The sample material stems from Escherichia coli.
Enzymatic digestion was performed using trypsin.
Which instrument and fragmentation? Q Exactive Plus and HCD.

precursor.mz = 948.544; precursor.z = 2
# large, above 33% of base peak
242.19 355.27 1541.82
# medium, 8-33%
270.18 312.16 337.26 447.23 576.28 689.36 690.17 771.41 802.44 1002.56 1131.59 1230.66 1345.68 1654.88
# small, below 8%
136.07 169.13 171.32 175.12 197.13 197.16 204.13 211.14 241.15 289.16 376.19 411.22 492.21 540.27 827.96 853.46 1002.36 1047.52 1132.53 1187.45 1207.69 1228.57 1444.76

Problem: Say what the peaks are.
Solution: PV-CO internal (169.13); y1+ (175.12); PV internal (197.13); LP internal (211.14); b2+ (242.19); y2+ (289.16); PVD internal (312.16); b3-H2O+ (337.26); b3+ (355.27); y3+ (376.19); PVDV internal (411.22); y4+ (447.23); PVDVE internal (540.27); y5+ (576.28); y6+ (689.36); y14++ (771.41); y7+ (802.44); y15++ (827.96); y9+ (1002.56); y10+ (1131.59); y11+ (1230.66); y12+ (1345.68); y13+ (1444.76); y14+ (1541.82); y15+ (1654.88)

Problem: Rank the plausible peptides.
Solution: LKLPVDVESLLIEASNR 99%

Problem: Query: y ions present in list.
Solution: y1, y2, y3, y4, y5, y6, y7, y9, y10, y11, y12, y13, y14 and y15.

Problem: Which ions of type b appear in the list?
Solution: b2 and b3.